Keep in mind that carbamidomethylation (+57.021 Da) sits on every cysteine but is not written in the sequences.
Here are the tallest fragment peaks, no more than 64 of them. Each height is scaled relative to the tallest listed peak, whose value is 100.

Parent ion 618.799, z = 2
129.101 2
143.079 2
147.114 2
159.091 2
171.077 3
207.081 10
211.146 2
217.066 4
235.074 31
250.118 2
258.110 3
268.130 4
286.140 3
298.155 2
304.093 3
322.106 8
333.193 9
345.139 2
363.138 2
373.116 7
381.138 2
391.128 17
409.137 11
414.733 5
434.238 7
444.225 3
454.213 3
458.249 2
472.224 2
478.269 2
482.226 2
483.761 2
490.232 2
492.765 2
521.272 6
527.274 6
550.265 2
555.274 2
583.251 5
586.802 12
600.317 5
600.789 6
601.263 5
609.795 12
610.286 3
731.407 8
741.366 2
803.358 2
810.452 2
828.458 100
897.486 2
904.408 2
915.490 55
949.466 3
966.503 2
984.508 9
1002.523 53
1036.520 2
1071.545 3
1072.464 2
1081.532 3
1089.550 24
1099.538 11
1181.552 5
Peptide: M[Oxidation]SSSPLPSTWK
Confidence: firm, 99%
Formula: C54H85N13O18S
Calculated mass: 1235.5856 Da
Share of listed intensity explained: 84%
Bonds covered: 9 of 10
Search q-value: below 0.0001
Stretches of unproven order: L6-P7
Fragment ions: 129.101: y1-H2O, 147.114: y1, 159.091: Imm-W, 171.077: b2-CH4SO, 207.081: a2, 217.066: b2-H2O, 235.074: b2, 258.110: b3-CH4SO, 268.130: internal PST-H2O, 286.140: internal PST, 304.093: b3-H2O, 322.106: b3, 333.193: y2, 345.139: b4-CH4SO, 391.128: b4-H2O, 409.137: b4, 414.733: y7^2, 434.238: y3, 458.249: y8^2, 492.765: y9-H2O^2, 521.272: y4, 555.274: b6-CH4SO, 586.802: precursor-CH4SO^2, 600.317: y5-H2O, 601.263: b6-H2O, 609.795: precursor-H2O^2, 610.286: precursor-NH3^2, 731.407: y6, 803.358: b8, 810.452: y7-H2O, 828.458: y7, 897.486: y8-H2O, 904.408: b9, 915.490: y8, 984.508: y9-H2O, 1002.523: y9, 1071.545: y10-H2O, 1072.464: b10-H2O, 1089.550: y10

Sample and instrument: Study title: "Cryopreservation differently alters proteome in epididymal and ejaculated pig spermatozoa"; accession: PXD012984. Source organism: Sus scrofa domesticus. The study compares the proteome of fresh and frozen-thawed boar spermatozoa taken from the cauda epididymis and from the ejaculate of the same boars, which differ in how well they survive freezing. Four sperm sources (fresh and frozen-thawed, epididymal and ejaculated) were quantified by SWATH with three technical replicates each. Sample details: material: spermatozoa. Proteins were cut into peptides with trypsin. The mass spectrometer used for acquisition was TripleTOF 5600.